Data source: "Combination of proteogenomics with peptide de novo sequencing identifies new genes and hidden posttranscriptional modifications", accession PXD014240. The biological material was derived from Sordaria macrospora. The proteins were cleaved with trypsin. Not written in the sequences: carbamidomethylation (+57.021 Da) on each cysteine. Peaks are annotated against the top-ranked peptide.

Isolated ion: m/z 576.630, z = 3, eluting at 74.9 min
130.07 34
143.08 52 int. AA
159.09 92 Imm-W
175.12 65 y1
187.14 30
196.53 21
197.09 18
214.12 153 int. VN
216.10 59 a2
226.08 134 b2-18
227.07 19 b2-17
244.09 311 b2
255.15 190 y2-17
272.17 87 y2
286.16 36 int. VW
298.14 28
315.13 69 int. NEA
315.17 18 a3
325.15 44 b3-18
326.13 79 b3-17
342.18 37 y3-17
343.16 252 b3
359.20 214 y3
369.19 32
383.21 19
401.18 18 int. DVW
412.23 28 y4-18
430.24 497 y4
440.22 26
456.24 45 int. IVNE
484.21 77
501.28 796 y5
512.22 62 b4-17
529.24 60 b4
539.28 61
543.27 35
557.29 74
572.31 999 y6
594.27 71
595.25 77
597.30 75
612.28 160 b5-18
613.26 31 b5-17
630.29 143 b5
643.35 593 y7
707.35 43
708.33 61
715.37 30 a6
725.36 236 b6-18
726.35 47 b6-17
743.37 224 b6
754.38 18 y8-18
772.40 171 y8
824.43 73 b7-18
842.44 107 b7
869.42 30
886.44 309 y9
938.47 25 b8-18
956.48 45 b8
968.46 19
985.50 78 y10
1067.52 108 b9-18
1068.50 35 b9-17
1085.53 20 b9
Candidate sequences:
1) QDVWTIVNEAAAASPR (99%)
Formula: C75H118N22O25 | Share of listed intensity explained: 89% | Bonds covered: 14 of 15 | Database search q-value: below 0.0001 | Protein: Aminotransferase class I/classII large domain-containing protein (SMACR_04085, A0A8S8ZGY7) | Neutral mass: 1726.868 Da